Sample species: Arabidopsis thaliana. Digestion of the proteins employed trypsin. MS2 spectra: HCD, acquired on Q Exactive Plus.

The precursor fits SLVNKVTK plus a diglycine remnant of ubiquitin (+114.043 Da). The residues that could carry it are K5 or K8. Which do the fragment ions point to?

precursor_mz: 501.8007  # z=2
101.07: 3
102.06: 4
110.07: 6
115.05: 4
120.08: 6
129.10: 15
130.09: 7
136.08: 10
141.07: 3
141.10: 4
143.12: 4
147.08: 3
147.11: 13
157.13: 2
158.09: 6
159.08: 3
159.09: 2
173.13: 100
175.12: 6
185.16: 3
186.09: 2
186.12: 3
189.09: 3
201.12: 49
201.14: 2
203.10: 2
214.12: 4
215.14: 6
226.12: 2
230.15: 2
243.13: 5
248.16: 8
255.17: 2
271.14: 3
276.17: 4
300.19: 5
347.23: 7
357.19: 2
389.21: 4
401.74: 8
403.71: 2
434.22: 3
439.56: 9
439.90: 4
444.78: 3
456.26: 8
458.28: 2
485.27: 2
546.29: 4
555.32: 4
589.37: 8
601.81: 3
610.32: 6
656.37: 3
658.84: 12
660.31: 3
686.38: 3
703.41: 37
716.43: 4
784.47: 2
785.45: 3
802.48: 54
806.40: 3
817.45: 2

The modified site is K5, giving SLVNK[+114.0429]VTK. For y1 at 147.11, y2 at 248.16 and y3 at 347.23, K5 gives a match and placement on K8 gives none.

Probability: 99%
Peak annotations: y1 = 147.11, y2 = 248.16, y3 = 347.23, y4 = 589.37, y5 = 703.41, y6 = 802.48, y6 2+ = 401.74, y7 2+ = 458.28, b2 = 201.12, b3 = 300.19, b5 = 656.37, y1-H2O = 129.10, y1-NH3 = 130.09, y2-H2O = 230.15, y5-NH3 = 686.38, y6-H2O = 784.47, y6-NH3 = 785.45, a2 = 173.13, int. VN-CO = 186.12, int. VN = 214.12, int. NK[+114.0429] = 357.19, int. VNK[+114.0429] = 456.26, int. VNK[+114.0429]V = 555.32